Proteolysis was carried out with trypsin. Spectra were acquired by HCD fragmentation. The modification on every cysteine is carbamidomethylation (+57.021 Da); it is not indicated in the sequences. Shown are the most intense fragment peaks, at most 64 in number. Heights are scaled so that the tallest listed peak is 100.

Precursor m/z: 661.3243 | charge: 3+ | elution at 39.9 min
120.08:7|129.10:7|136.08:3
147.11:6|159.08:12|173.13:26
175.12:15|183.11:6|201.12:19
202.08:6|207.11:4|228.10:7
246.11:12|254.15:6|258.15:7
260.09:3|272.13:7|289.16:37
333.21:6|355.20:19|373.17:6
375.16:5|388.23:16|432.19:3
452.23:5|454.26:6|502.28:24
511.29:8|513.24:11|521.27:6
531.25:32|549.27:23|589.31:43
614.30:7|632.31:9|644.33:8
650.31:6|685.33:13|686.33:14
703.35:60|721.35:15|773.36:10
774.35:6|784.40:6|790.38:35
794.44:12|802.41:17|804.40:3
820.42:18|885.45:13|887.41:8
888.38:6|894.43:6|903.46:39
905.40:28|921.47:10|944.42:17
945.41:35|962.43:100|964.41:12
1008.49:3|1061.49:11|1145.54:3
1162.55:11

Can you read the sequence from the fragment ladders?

Given a precursor m/z of 661.3243 and a charge of 3+, the neutral mass equals 1980.951 Da.

y series, C-terminal residue first, counted from water plus a proton (19.018):
y1 175.12: +156.10 = R
y2 289.16: +114.04 = N
y3 388.23: +99.07 = V
y4 502.28: +114.05 = N
y5 589.31: +87.03 = S
y6 703.35: +114.04 = N
y7 790.38: +87.03 = S
y8 905.40: +115.02 = D
y9 962.43: +57.03 = G
y10 1061.49: +99.06 = V
y11 1162.55: +101.06 = T
The last y ion falls 819.41 short of MH+, which corresponds to a stretch of undetermined residues

Beginning at a proton (1.007), read the b ions from the N-terminus:
b2 159.08: +158.07 = possibly A + S, or G + T (order not shown)
b3 246.11: +87.03 = S
b? 549.27: +303.16 = possibly F + R (order not shown)
b? 650.31: +101.04 = T
b? 721.35: +71.04 = A
b? 820.42: +99.07 = V
b? 921.47: +101.05 = T

That gives <gap 158.07>S<gap 303.16>TAVTVGDSNSNVNR; these steps do not settle the rest.

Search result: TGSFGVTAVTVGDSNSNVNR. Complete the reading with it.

Gap 158.07 -> TG (158.069)
Gap 303.16 -> FGV (303.158)
Its calculated mass is 1980.950 Da, and the precursor gives 1980.951.

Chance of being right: 99%
Fragment ions:
F immonium: 120.08
b2: 159.08
internal VT-CO: 173.13
y1: 175.12
internal VT-H2O: 183.11
internal VT: 201.12
internal SN: 202.08
b3-H2O: 228.10
b3: 246.11
internal GVT: 258.15
internal GDS: 260.09
y2-NH3: 272.13
y2: 289.16
internal TVGD: 373.17
b4-H2O: 375.16
y3: 388.23
b5-H2O: 432.19
y4: 502.28
a6: 521.27
y10++: 531.25
b6: 549.27
y5: 589.31
b7-H2O: 632.31
b7: 650.31
y6-H2O: 685.33
y6-NH3: 686.33
y6: 703.35
b8: 721.35
y7-NH3: 773.36
y7: 790.38
b9-H2O: 802.41
b9: 820.42
y8-NH3: 888.38
b10-H2O: 903.46
y8: 905.40
b10: 921.47
y9-H2O: 944.42
y9-NH3: 945.41
y9: 962.43
y10: 1061.49
y11: 1162.55